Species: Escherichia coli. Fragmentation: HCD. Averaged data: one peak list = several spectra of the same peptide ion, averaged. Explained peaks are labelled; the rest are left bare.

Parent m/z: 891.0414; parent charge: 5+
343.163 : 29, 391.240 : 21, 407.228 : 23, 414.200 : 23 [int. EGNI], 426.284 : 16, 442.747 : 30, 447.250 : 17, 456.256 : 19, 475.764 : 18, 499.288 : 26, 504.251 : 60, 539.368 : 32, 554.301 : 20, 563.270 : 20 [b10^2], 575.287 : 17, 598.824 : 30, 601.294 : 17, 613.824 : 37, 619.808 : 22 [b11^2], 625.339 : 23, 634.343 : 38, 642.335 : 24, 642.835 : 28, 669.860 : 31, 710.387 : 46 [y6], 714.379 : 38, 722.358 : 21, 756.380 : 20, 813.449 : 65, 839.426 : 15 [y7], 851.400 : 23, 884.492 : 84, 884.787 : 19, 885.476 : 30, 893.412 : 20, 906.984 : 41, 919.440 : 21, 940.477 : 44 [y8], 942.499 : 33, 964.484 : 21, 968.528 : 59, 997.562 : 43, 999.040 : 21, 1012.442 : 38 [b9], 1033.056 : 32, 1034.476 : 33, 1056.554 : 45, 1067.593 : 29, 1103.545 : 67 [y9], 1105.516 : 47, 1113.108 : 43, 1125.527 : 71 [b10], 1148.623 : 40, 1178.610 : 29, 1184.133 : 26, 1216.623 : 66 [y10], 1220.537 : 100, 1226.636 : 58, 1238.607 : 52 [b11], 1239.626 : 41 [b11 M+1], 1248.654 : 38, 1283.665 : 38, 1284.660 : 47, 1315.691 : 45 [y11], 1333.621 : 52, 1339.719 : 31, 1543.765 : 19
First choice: GTDPDHIFEILLEAEVDVRDVTEEEGNIVIYTEPTDLHK [tentative, 60%] or another sequence or form [tentative, 40%]